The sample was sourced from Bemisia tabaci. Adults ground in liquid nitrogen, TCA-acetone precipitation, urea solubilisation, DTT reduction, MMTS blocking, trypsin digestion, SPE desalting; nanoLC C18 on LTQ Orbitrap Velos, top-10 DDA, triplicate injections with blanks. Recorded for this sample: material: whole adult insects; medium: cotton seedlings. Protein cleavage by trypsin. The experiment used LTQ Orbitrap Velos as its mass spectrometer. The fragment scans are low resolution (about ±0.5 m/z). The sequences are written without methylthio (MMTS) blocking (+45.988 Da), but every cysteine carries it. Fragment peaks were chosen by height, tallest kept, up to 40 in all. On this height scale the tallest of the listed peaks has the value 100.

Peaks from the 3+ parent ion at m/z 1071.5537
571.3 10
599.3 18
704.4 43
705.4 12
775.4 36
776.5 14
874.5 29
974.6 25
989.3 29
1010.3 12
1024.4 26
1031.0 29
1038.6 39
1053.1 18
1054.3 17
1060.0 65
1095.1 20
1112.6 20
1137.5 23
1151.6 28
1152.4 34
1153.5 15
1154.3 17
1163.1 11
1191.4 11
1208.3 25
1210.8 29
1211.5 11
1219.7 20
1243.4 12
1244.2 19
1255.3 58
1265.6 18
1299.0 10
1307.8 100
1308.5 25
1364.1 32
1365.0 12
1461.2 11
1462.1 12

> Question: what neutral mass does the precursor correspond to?
3211.639 Da [(m/z − 1.00728) × 3].

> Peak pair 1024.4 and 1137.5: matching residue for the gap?
With a residue mass of 113.1, leucine or isoleucine (L/I) matches the gap of 113.1.

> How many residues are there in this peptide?
32 residues long.

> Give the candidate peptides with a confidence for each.
YQGHIGAALILGGVDSNGSHLYTIAPQGSTSK (99%)

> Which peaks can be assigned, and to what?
[(1307.8, "y27^2"), (1255.3, "b25^2"), (704.4, "y7"), (1038.6, "y21^2"), (775.4, "y8"), (1152.4, "y11"), (1364.1, "y28^2"), (989.3, "y10"), (874.5, "y17^2"), (1031.0, "b21^2"), (1151.6, "y23^2"), (1024.4, "b10"), (974.6, "b20^2 or y30^3"), (1208.3, "y24^2"), (1137.5, "b11"), (1095.1, "y22^2"), (1219.7, "b24^2"), (1112.6, "b22^2"), (1265.6, "y12"), (599.3, "b5"), (1153.5, "y11 M+1"), (776.5, "y8 M+1"), (705.4, "y7 M+1"), (1010.3, "y20^2"), (1243.4, "y25^2"), (1461.2, "y30^2"), (1163.1, "b23^2")]

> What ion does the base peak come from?
Identity of m/z 1307.8: y27^2 - the last 27 residues (GAALILGGVDSNGSHLYTIAPQGSTSK), charge 2+.

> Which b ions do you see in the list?
b5, b10, b11, b21, b22, b23, b24 and b25.

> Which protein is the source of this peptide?
proteasome endopeptidase complex (BEMITA_LOCUS11735, A0A9P0F885), residues 129 to 160.

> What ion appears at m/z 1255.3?
The peak at m/z 1255.3 is the ion b25^2, which here means the first 25 residues (YQGHIGAALILGGVDSNGSHLYTIA), charge 2+.